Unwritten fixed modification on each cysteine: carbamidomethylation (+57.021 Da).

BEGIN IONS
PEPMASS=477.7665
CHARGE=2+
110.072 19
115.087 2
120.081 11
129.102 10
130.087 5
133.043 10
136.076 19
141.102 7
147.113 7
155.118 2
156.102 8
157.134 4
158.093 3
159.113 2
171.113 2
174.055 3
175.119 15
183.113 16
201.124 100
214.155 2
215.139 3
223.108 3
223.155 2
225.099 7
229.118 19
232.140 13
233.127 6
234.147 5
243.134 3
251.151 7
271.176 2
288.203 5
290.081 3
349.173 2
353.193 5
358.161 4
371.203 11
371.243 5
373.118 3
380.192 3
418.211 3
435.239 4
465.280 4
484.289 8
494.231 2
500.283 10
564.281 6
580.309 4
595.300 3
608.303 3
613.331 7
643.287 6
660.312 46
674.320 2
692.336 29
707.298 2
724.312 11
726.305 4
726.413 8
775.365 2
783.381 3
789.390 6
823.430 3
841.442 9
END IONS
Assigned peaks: 147.113 y1 +K, 234.147 y2 +S, 371.203 y3 +H, 484.289 y4 +L, 613.331 y5 +E, 726.413 y6 +L, 841.442 y7 +D, 229.118 b2 +LD, 129.102 y1-H2O, 130.087 y1-NH3, 353.193 y3-H2O, 823.430 y7-H2O, 201.124 a2, 358.161 internal DLE, 380.192 internal ELH, 110.072 immonium H
Top hit: LDLELHSK (near certain, 99%)
Chemical formula: C42H71N11O14 | Theoretical neutral mass: 953.5182 Da | Explained intensity: 41% | Cleavages seen: 7 of 7 | Neutral mass: 953.518 Da | Order not shown by the fragments: none

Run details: Species listed for the study: Spodoptera frugiperda and Trichoplusia ni. The sample: strain: Sf21; material: cells; extract: tryptic peptides, high pH reversed-phase prefractionated; method: MaxQuant Andromeda peak list, HCD FTMS. Digestion enzyme: trypsin. Peaks come from MaxQuant's processed lists, in which most multiply charged fragments are given as 1+.